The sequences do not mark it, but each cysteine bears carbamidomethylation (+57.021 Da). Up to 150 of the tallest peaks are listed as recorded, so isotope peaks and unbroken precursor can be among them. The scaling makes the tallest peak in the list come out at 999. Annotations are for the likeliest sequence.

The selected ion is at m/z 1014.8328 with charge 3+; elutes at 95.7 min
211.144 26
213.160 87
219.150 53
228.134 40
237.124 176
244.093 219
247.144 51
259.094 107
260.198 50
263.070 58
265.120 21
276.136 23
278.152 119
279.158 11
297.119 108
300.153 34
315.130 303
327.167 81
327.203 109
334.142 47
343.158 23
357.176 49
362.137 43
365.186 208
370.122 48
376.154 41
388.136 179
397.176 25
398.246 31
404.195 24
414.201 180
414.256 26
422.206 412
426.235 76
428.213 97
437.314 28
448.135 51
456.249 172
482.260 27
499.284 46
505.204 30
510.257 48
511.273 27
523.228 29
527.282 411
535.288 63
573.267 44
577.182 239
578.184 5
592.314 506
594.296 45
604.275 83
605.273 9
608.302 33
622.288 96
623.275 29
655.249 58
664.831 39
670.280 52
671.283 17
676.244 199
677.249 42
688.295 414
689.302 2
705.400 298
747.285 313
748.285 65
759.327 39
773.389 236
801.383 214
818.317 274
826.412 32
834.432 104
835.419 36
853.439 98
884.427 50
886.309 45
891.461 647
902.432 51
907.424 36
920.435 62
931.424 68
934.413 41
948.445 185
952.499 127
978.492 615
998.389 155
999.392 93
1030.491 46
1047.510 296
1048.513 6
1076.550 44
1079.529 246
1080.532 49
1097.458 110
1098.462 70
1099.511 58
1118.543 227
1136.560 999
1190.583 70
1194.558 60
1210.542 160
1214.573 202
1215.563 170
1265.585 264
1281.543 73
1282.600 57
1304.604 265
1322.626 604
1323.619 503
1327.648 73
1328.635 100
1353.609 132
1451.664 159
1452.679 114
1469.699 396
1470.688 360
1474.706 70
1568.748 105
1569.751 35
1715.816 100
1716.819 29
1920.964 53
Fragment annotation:
ion	m/z
y2 +MK	278.152
y3 +S	365.186
y4 +G	422.206
y5 +L	535.288
y6 +G	592.314
y7 +L	705.400
y8 +E	834.432
y9 +G	891.461
y10 +S	978.492
y11 +T	1079.529
y12 +G	1136.560
y13 +E	1265.585
y14 +G	1322.626
y15 +F	1469.699
y16 +V	1568.748
y17 +F	1715.816
b2 +VI	213.160
b3 +N	327.203
b4 +E	456.249
b5 +A	527.282
b8 +PTQ	853.439
b9 +V	952.499
b11 +M(+15.99)D	1214.573
b12 +I	1327.648
b13 +F	1474.706
y4-H2O	404.195
y12-H2O	1118.543
y14-H2O	1304.604
y15-H2O	1451.664
b5-NH3	510.257
b8-H2O	835.419
a5	499.284
int(FV-CO)	219.150
int(IN)	228.134
int(NE)	244.093
int(FV)	247.144
int(M(+15.99)D)	263.070
int(NEA-H2O)	297.119
int(GEL)	300.153
int(NEA)	315.130
int(PTQ)	327.167
int(FGE)	334.142
int(INE)	357.176
int(VM(+15.99)D)	362.137
int(M(+15.99)DI)	376.154
int(PTQV)	426.235
int(INEA)	428.213
int(PTQVM(+15.99))	573.267
int(PTQVM(+15.99)D)	688.295
y2+i	279.158
int(PTQVM(+15.99)D)+i	689.302
y11+i	1080.532
y14+i	1323.619
y15-H2O+i	1452.679
y16+i	1569.751
y17+i	1716.819
What it could be:
* VINEAPTQVM(+15.99)DIFVFGEGTSGELGLGSMK	near certain
Monoisotopic mass: 3041.4726 Da; Precursor mass error: +1.3 ppm; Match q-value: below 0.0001; Species: Sordaria macrospora; Precursor neutral mass: 3041.477 Da

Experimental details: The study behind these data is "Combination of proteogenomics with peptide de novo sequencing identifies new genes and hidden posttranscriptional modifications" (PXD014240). Species sampled: Sordaria macrospora. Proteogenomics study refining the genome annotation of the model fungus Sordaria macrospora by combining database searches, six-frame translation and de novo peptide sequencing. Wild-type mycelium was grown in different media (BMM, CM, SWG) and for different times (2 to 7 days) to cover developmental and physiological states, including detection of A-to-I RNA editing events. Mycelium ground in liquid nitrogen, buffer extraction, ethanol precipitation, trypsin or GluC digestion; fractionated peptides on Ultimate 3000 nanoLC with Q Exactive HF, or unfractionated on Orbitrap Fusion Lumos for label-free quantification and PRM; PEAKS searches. Protein cleavage by trypsin.